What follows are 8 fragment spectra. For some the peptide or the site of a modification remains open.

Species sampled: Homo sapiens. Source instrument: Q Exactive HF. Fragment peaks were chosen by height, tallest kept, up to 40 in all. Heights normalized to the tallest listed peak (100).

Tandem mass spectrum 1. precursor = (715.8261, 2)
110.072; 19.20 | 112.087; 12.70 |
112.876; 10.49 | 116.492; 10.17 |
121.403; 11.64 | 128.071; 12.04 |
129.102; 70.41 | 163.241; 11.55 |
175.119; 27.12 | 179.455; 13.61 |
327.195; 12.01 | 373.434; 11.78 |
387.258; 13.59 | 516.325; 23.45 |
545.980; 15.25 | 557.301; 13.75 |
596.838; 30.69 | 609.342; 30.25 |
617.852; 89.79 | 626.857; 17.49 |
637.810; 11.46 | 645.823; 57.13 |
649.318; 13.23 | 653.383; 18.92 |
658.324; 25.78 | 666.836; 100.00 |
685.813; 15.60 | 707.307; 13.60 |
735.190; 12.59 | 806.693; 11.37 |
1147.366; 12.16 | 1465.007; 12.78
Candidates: unknown

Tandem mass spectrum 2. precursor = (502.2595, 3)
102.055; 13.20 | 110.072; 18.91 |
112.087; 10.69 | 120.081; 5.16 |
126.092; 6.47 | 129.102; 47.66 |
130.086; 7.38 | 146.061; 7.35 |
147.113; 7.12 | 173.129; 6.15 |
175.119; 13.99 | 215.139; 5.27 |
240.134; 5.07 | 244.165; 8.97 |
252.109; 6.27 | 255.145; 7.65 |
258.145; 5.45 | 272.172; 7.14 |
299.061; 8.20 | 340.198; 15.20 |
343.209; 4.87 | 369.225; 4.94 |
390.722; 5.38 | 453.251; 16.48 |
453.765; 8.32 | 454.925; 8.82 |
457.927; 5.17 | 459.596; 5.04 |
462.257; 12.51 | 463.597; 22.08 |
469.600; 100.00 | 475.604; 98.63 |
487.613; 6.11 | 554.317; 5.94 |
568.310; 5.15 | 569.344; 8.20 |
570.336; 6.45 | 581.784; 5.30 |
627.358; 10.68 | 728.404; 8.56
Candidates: no peptide assigned

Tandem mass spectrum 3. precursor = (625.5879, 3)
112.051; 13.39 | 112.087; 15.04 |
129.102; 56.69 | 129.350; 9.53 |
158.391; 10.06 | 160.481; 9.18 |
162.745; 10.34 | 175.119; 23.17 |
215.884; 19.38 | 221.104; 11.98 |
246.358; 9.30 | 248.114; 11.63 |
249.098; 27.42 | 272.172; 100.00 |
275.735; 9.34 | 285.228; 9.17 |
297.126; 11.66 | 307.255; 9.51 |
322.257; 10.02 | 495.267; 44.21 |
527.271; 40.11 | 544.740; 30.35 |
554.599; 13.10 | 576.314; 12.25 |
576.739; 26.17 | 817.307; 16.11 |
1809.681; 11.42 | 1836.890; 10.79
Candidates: not identified

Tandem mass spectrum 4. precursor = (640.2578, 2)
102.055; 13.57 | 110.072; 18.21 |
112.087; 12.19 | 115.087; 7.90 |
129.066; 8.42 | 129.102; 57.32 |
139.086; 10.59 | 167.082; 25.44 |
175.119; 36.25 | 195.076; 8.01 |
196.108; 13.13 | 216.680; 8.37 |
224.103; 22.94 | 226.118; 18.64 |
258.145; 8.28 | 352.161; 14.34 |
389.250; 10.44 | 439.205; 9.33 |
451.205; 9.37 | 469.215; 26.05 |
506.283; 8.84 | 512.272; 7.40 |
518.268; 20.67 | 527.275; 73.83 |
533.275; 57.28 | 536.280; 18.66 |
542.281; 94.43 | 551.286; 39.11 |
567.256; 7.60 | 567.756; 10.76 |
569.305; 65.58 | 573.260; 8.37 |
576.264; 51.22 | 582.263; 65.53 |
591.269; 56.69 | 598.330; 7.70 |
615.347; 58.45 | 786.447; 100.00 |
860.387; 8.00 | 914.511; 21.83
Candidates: unassigned

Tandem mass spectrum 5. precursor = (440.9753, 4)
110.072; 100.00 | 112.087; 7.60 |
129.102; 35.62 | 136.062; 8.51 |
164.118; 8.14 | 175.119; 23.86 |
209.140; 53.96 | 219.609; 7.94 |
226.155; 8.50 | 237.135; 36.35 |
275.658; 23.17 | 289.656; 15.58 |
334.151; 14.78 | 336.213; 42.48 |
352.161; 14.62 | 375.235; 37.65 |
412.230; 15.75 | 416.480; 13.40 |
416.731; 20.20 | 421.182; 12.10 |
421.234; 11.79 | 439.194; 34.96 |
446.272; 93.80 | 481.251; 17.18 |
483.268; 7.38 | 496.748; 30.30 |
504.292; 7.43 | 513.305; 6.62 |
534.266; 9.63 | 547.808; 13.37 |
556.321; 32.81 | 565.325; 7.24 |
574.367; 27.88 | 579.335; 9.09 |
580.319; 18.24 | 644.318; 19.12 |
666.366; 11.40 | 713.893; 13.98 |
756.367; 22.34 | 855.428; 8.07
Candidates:
1) HVDSLSQRS(ph)PKASLR	0.80
2) HVDSLS(ph)QRSPKASLR	0.20
The site of the modification is ambiguous.
Explained peaks, assuming the first:
110.072; 100.00 <imm H> | 112.087; 7.60 <imm R-17> |
129.102; 35.62 <unknown> | 136.062; 8.51 <unknown> |
164.118; 8.14 <unknown> | 175.119; 23.86 <y1> |
209.140; 53.96 <a2> | 219.609; 7.94 <unknown> |
226.155; 8.50 <int PK> | 237.135; 36.35 <b2> |
275.658; 23.17 <unknown> | 289.656; 15.58 <unknown> |
334.151; 14.78 <b3-18> | 336.213; 42.48 <y6^2+> |
352.161; 14.62 <b3> | 375.235; 37.65 <y3> |
412.230; 15.75 <unknown> | 416.480; 13.40 <prec-98^4+> |
416.731; 20.20 <prec-98^4+ M+1> | 421.182; 12.10 <b4-18> |
421.234; 11.79 <unknown> | 439.194; 34.96 <b4> |
446.272; 93.80 <y4> | 481.251; 17.18 <unknown> |
483.268; 7.38 <unknown> | 496.748; 30.30 <b9-98^2+> |
504.292; 7.43 <unknown> | 513.305; 6.62 <unknown> |
534.266; 9.63 <b5-18> | 547.808; 13.37 <unknown> |
556.321; 32.81 <y10-98^2+> | 565.325; 7.24 <unknown> |
574.367; 27.88 <y5> | 579.335; 9.09 <unknown> |
580.319; 18.24 <unknown> | 644.318; 19.12 <unknown> |
666.366; 11.40 <unknown> | 713.893; 13.98 <y13-98^2+> |
756.367; 22.34 <unknown> | 855.428; 8.07 <unknown>

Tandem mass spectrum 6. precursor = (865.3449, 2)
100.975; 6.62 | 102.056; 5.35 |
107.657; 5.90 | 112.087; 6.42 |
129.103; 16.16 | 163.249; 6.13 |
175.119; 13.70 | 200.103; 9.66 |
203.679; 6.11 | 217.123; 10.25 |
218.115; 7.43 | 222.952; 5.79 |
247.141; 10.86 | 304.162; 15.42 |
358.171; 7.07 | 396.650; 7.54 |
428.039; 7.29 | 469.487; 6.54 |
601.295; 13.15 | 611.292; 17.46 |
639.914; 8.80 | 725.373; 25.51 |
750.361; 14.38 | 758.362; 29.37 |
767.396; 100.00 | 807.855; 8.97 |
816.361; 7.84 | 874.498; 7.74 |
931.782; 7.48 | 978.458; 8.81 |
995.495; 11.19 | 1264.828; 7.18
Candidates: not identified

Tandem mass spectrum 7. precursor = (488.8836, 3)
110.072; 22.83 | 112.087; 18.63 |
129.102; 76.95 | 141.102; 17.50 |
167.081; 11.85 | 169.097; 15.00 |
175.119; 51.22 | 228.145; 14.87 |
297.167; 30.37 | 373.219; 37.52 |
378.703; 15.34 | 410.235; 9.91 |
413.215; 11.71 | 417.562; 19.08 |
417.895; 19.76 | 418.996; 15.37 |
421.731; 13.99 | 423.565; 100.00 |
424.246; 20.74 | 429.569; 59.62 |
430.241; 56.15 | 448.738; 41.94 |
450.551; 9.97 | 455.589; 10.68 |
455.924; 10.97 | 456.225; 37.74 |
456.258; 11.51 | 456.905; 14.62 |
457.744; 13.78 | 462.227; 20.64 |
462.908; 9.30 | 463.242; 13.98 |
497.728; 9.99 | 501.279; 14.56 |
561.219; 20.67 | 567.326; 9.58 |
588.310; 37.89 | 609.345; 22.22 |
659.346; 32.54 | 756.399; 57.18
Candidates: unidentified

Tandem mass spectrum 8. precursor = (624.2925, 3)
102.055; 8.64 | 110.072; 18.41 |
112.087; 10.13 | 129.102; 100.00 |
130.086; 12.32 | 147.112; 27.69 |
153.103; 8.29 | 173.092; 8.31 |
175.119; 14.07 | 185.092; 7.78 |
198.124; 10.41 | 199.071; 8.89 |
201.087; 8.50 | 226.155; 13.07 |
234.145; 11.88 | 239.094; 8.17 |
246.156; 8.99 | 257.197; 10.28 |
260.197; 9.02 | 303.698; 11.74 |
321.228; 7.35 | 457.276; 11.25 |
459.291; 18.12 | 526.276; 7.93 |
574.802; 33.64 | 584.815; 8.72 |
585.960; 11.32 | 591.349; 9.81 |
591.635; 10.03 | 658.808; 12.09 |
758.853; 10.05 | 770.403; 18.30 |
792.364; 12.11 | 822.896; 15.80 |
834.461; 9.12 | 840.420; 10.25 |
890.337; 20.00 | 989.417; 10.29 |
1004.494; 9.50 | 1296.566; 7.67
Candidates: no confident match